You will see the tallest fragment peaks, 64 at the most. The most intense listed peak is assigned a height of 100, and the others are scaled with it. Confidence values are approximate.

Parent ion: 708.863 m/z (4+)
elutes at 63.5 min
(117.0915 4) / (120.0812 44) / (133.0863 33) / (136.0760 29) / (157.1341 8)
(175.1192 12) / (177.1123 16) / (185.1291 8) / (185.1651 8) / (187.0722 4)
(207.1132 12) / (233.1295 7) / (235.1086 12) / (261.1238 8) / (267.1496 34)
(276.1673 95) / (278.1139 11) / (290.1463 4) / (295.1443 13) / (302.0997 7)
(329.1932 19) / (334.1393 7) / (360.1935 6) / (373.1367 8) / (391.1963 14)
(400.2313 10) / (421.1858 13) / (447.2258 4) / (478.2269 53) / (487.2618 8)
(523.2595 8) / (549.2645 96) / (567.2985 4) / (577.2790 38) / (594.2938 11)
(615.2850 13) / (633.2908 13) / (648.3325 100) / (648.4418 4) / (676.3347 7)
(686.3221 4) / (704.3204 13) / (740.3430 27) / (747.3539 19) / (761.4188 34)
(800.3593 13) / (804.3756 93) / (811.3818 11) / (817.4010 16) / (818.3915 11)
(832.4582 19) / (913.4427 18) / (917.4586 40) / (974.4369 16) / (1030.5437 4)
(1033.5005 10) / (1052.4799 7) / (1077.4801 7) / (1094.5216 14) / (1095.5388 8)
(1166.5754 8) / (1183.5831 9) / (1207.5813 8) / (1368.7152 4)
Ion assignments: y_1 +R 175.1192, y_2 +T 276.1673, y_3 +D 391.1963, y_4 +S 478.2269, y_5 +A 549.2645, y_6 +V 648.3325, y_7 +I 761.4188, y_8 +A 832.4582, y_13++ 676.3347, b_2 +FS 235.1086, b_5 +PYV 594.2938, b_11 1183.5831, b_10-H2O 1052.4799, a_2 207.1132, internal-LA-CO 157.1341, internal-LA 185.1291, internal-GE 187.0722, internal-PY-CO 233.1295, internal-PY 261.1238, internal-GED 302.0997, internal-DFA 334.1393, internal-PYV 360.1935, internal-AGED 373.1367, internal-SPYV 447.2258, Imm-F 120.0812, Imm-Y 136.0760
First choice: FSPYVFNGGTILAIAGEDFAIVASDTR as its M+1 isotope
Posterior probability: 90%
Modifications: none; Monoisotopic mass: 2830.4178 Da; Bond coverage: 12 of 26; Protein: Proteasome subunit beta type-1 (PSMB1, P20618); Protein's organism: Homo sapiens; Residues whose order the peaks leave open: F1-S2, P3-V5, F6-I11, L12-I14, A15-F19

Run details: The sample was sourced from Homo sapiens. The protein sample was treated with trypsin for digestion. Ion dissociation was performed by HCD.